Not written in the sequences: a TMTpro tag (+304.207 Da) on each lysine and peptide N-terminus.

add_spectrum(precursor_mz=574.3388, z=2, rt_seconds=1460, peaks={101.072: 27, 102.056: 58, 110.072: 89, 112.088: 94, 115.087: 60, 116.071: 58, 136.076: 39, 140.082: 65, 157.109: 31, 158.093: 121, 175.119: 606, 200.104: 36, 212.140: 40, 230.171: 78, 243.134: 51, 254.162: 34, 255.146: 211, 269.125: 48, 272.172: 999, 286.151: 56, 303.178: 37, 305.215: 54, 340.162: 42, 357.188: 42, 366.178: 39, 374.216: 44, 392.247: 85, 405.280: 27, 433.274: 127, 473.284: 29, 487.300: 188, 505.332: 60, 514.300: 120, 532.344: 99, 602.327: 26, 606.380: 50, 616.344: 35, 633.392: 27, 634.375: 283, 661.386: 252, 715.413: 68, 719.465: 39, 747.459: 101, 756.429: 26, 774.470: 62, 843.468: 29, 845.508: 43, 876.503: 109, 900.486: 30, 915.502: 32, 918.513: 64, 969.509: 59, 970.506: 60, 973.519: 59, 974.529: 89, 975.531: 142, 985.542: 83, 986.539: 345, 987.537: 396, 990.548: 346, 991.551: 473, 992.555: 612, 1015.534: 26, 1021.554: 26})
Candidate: SLEIEPR (about even); else SLELEPR (about even)
What each peak is (best match):
102.06	immonium E
112.09	immonium R-NH3
157.11	y1-H2O
158.09	y1-NH3
175.12	y1
254.16	y2-H2O
255.15	y2-NH3
272.17	y2
305.22	tag ion
392.25	b1
505.33	b2
514.30	y4
606.38	a3
634.38	b3
719.47	a4
747.46	b4
756.43	y6
876.50	b5
Probably mixed in: QVEIAQR [z=2] - y2 303.18, y3 374.22, y4 487.30, b2 532.34, y5 616.34, b3 661.39, y6 715.41, b4 774.47, b5 845.51

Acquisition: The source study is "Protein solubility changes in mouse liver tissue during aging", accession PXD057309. Source species: Mus musculus. The sample: run type: fraction series; material: liver; fraction: 22. The proteins underwent trypsin digestion. Measured on Orbitrap Exploris 480 (HCD).